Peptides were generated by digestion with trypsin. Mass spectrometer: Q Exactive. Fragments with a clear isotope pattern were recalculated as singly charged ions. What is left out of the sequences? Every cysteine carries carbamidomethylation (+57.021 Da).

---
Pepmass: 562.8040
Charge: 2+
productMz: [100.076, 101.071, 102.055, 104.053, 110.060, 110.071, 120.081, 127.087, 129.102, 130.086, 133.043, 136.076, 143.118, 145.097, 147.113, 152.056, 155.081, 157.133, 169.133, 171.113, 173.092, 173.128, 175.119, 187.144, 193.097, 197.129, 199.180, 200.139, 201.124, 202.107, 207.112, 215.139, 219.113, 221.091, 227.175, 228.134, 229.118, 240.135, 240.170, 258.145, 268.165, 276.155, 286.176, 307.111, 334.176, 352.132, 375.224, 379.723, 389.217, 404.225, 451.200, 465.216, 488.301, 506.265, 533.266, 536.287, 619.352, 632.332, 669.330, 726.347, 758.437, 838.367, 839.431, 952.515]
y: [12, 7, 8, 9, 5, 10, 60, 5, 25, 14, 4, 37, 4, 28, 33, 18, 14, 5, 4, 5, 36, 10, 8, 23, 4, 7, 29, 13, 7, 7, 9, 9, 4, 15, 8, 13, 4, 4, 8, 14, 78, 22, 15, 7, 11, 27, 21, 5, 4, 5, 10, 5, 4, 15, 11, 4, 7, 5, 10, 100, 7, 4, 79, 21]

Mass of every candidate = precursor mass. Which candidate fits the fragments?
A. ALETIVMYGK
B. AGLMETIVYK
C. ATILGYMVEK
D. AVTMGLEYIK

Option: C; peptide: ATILGYMVEK.

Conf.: 99%
Fragment assignments: imm(E) at 102.055; imm(M) at 104.053; y1-H2O at 129.102; y1-NH3 at 130.086; imm(Y) at 136.076; internal LG-CO at 143.118; a2 at 145.097; y1 at 147.113; b2-H2O at 155.081; internal LG at 171.113; b2 at 173.092; internal TI-CO at 187.144; internal GY-CO at 193.097; internal TI-H2O at 197.129; internal IL-CO at 199.180; internal VE-CO at 201.124; internal TI at 215.139; internal GY at 221.091; internal IL at 227.175; internal VE at 229.118; y2-H2O at 258.145; b3-H2O at 268.165; y2 at 276.155; b3 at 286.176; internal LGY at 334.176; internal GYM at 352.132; y3 at 375.224; internal GYMV at 451.200; internal LGYM at 465.216; y4 at 506.265; y5 at 669.330; y6 at 726.347; y7 at 839.431; y8 at 952.515